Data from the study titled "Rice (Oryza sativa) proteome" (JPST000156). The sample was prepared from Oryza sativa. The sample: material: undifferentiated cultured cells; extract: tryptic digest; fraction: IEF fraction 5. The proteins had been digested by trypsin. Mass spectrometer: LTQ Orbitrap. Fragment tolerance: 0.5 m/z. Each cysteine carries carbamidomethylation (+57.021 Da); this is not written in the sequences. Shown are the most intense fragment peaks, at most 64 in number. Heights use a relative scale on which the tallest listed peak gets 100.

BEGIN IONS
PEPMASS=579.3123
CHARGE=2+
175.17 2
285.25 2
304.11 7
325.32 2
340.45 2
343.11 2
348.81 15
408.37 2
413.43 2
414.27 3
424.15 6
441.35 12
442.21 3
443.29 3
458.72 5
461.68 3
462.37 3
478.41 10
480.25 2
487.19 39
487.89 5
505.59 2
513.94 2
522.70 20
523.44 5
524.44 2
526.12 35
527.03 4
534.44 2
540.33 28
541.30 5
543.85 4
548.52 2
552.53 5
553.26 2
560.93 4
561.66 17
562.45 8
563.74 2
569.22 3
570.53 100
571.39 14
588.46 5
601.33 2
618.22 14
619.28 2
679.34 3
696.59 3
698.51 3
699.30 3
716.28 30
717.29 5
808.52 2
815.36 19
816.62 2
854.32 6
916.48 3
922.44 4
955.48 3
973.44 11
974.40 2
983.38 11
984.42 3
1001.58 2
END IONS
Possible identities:
1. LAGTVQFHER 0.99
PTMs: none
Formula: C51H80N16O15
Calculated mass: 1156.5989 Da
Precursor error: +9.6 ppm
Backbone bonds with an ion: 8 of 9
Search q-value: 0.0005
Observed mass: 1156.610 Da
Order not fixed by the main ion series: Q6-F7
Interpreted peaks: 175.17 (y1), 304.11 (y2), 343.11 (b4), 414.27 (a5), 441.35 (y3), 458.72 (y7^2), 478.41 (y8-H2O^2), 487.19 (y8^2), 522.70 (y9^2), 553.26 (b6-NH3), 570.53 (precursor-H2O^2), 716.28 (y5), 815.36 (y6), 854.32 (b8), 916.48 (y7), 973.44 (y8), 974.40 (y8 M+1), 983.38 (b9), 984.42 (b9 M+1)